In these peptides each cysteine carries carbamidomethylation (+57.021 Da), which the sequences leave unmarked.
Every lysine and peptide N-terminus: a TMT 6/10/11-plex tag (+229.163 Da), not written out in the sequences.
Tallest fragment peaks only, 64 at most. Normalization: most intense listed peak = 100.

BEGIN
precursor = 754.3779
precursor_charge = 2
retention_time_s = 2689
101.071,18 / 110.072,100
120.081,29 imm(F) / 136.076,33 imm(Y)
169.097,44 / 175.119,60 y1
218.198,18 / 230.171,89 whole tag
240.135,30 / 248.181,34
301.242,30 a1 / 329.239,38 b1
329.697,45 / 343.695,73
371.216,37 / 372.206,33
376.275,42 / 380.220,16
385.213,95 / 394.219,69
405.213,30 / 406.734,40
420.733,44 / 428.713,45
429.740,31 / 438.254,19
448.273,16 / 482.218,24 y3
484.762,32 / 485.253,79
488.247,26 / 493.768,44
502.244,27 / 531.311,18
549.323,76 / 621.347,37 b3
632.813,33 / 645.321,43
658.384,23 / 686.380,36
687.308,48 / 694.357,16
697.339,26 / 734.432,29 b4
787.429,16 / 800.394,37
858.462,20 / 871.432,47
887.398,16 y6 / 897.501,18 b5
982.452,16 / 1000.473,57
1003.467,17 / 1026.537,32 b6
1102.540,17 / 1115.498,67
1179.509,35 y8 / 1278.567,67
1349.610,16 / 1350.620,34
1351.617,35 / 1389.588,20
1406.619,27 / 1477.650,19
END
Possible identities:
1. VYEIYEFCR - 99%
Mods: only the fixed ones
Elemental formula: C67[13C]4H103N14[15N]O19S
Error: +2.2 ppm
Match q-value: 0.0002
Looks chimeric with: AFTHTAQYDEAISDYFR (3+), giving b2 448.273; y3 485.253; b3 549.323; b4 686.380; y5 687.308; b5 787.429; y6 800.394; b6 858.462; y7 871.432; y8 1000.473; y9 1115.498; y10 1278.567; y11 1406.619

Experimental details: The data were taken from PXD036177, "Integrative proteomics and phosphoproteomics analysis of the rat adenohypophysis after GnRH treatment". The sample is from Rattus norvegicus. The sample: material: adenohypophysis; multiplexed conditions: negative control and GnRH (gonadorelin) treated. Digest: trypsin. How were the spectra acquired? On Q Exactive HF, using HCD.